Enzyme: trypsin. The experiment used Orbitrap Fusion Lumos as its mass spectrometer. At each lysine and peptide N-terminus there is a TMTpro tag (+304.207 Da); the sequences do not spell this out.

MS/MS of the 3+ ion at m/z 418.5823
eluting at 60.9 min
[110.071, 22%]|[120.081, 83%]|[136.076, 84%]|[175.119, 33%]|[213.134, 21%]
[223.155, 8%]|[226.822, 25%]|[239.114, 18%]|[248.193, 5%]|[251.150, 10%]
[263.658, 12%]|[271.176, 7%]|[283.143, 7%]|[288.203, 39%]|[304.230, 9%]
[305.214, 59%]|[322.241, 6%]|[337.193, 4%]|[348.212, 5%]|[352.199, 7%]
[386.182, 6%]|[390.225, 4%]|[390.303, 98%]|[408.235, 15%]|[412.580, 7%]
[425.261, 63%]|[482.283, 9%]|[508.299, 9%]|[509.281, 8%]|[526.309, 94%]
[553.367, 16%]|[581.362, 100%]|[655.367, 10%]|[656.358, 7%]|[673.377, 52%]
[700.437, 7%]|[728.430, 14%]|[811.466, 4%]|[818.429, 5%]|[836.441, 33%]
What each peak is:
y1 175.119
y2 288.203
y3 425.261
y3^2 213.134
y4 526.309
y4^2 263.658
y5 673.377
y5^2 337.193
y6 836.441
b2 581.362
b3 728.430
y2-NH3 271.176
y3-NH3 408.235
y4-H2O 508.299
y4-NH3 509.281
y5-H2O 655.367
y6-H2O 818.429
b4-H2O 811.466
a1 390.303
a2 553.367
a3 700.437
precursor-H2O^3 412.580
int HL-CO 223.155
int TH 239.114
int HL 251.150
int THL 352.199
int FTH 386.182
immonium H 110.071
immonium F 120.081
immonium Y 136.076
intact tag 305.214
Candidates:
#1 IYFTHLR (prob. 0.99)
Chemical formula: C54[13C]7H93N13[15N]2O13; Monoisotopic mass: 1252.7253 Da; Bond coverage: 6 of 6; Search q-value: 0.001